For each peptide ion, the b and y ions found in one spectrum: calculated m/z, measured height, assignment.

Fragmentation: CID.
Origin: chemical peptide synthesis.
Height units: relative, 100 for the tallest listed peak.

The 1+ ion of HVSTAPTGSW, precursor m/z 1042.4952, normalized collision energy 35
324.167/1% [b3]
349.151/1% [y3]
425.214/2% [b4]
450.198/5% [y4]
496.251/46% [b5]
547.251/100% [y5]
593.304/1% [b6]
618.288/25% [y6]
694.352/6% [b7]
719.336/4% [y7]
751.373/11% [b8]
806.368/23% [y8]
838.405/36% [b9]
905.436/7% [y9]

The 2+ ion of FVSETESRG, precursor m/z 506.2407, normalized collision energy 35
247.144/31% [b2]
319.172/5% [y3]
334.176/4% [b3]
383.172/4% [y7 2+]
432.707/9% [y8 2+]
448.215/8% [y4]
463.219/6% [b4]
468.725/20% [b8 2+]
549.263/12% [y5]
564.266/3% [b5]
678.305/8% [y6]
693.309/2% [b6]
765.337/100% [y7]
864.406/3% [y8]

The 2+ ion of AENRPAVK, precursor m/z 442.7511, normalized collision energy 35
201.087/24% [b2]
317.218/14% [y3]
320.164/14% [b6 2+]
342.711/29% [y6 2+]
369.698/14% [b7 2+]
407.233/100% [y7 2+]
414.271/5% [y4]
568.284/48% [b5]
639.321/19% [b6]
684.415/14% [y6]
738.389/14% [b7]

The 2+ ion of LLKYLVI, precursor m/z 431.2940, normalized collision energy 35
132.102/17% [y1]
227.175/23% [b2]
231.170/9% [y2]
316.213/6% [b5 2+]
355.270/3% [b3]
365.747/19% [b6 2+]
374.752/2% [y6 2+]
507.318/3% [y4]
631.418/14% [b5]
635.413/72% [y5]
730.486/100% [b6]
748.497/8% [y6]

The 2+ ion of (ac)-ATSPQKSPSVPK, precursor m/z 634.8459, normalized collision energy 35
215.103/2% [b2]
244.166/91% [y2]
302.135/3% [b3]
343.234/7% [y3]
371.727/3% [y7 2+]
430.266/2% [y4]
435.756/2% [y8 2+]
463.733/1% [b9 2+]
484.282/100% [y9 2+]
527.319/50% [y5]
561.793/2% [b11 2+]
578.322/23% [y11 2+]
614.351/30% [y6]
655.341/3% [b6]
742.446/32% [y7]
839.426/2% [b8]
870.504/4% [y8]
926.458/8% [b9]
967.557/51% [y9]
1025.526/60% [b10]
1054.589/5% [y10]

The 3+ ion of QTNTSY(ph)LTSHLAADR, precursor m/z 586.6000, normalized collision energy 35
175.119/5% [y1]
230.114/4% [b2]
290.146/3% [y2]
341.685/10% [y6 2+]
344.156/3% [b3]
361.183/18% [y3]
385.201/14% [y7 2+]
432.220/25% [y4]
435.725/17% [y8 2+]
492.267/25% [y9 2+]
532.236/2% [b5]
545.304/17% [y5]
607.248/4% [b10 2+]
613.782/74% [y10 2+]
657.298/100% [y11 2+]
663.790/5% [b11 2+]
682.363/6% [y6]
699.308/7% [b12 2+]
707.822/81% [y12 2+]
734.827/1% [b13 2+]
764.843/51% [y13 2+]
769.395/3% [y7]
775.266/2% [b6]
792.341/5% [b14 2+]
815.367/16% [y14 2+]
870.443/4% [y8]

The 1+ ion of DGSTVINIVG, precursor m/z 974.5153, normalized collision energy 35
402.235/1% [y4]
460.204/2% [b5]
515.319/3% [y5]
573.288/8% [b6]
614.387/4% [y6]
687.331/6% [b7]
715.435/2% [y7]
800.415/85% [b8]
802.467/25% [y8]
859.488/1% [y9]
899.483/100% [b9]

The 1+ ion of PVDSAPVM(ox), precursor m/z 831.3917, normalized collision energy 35
265.122/2% [y2]
312.155/13% [b3]
362.174/100% [y3]
399.187/2% [b4]
433.212/8% [y4]
470.225/20% [b5]
520.244/3% [y5]
567.277/4% [b6]
635.271/3% [y6]
666.346/27% [b7]

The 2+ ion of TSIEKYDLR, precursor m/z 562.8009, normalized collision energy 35
175.119/13% [y1]
189.087/5% [b2]
288.203/100% [y2]
302.171/3% [b3]
347.698/6% [y5 2+]
361.690/2% [b6 2+]
403.230/31% [y3]
412.219/8% [y6 2+]
431.214/15% [b4]
468.761/71% [y7 2+]
475.745/2% [b8 2+]
512.277/35% [y8 2+]
566.293/8% [y4]
694.388/62% [y5]
722.372/8% [b6]
823.431/57% [y6]
837.399/65% [b7]
936.515/11% [y7]
950.483/6% [b8]

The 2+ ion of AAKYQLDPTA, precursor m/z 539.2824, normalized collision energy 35
191.103/4% [y2]
271.176/6% [b3]
288.155/55% [y3]
395.708/1% [b7 2+]
403.182/49% [y4]
434.240/8% [b4]
444.235/5% [b8 2+]
468.245/7% [y8 2+]
494.759/35% [b9 2+]
503.764/6% [y9 2+]
516.266/19% [y5]
562.298/25% [b5]
644.325/8% [y6]
675.382/69% [b6]
790.409/100% [b7]
807.388/26% [y7]
887.462/2% [b8]
935.483/11% [y8]
988.510/1% [b9]

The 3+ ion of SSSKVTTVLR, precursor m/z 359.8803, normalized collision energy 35
175.119/18% [y1]
194.139/5% [y3 2+]
245.137/9% [b5 2+]
288.203/28% [y2]
295.187/3% [y5 2+]
295.661/11% [b6 2+]
344.721/2% [y6 2+]
346.185/3% [b7 2+]
387.271/29% [y3]
390.198/2% [b4]
395.719/3% [b8 2+]
408.769/3% [y7 2+]
452.261/100% [b9 2+]
488.319/17% [y4]
489.267/8% [b5]
495.801/23% [y9 2+]
589.367/3% [y5]
590.314/5% [b6]
688.435/3% [y6]
691.362/5% [b7]

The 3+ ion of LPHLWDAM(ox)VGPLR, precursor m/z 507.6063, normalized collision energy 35
175.119/2% [y1]
193.132/3% [y3 2+]
221.642/3% [y4 2+]
271.176/9% [y5 2+]
288.203/2% [y2]
324.187/1% [b5 2+]
344.694/22% [y6 2+]
348.203/2% [b3]
380.213/9% [y7 2+]
385.256/39% [y3]
417.219/5% [b7 2+]
437.726/10% [y8 2+]
442.277/100% [y4]
461.287/5% [b4]
490.737/77% [b8 2+]
530.766/11% [y9 2+]
540.271/43% [b9 2+]
541.346/75% [y5]
568.781/18% [b10 2+]
587.308/2% [y10 2+]
647.366/11% [b5]
655.837/2% [y11 2+]
673.850/2% [b12 2+]
688.381/7% [y6]
704.364/3% [y12 2+]
762.393/8% [b6]
833.430/12% [b7]
980.466/12% [b8]
1079.534/1% [b9]

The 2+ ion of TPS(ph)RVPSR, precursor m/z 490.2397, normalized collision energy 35
175.119/3% [y1]
199.108/1% [b2]
307.690/7% [y5 2+]
359.204/25% [y3]
359.668/3% [b6 2+]
366.106/1% [b3]
391.189/100% [y6 2+]
439.716/4% [y7 2+]
458.272/5% [y4]
522.207/2% [b4]
614.373/2% [y5]
621.276/16% [b5]
781.372/1% [y6]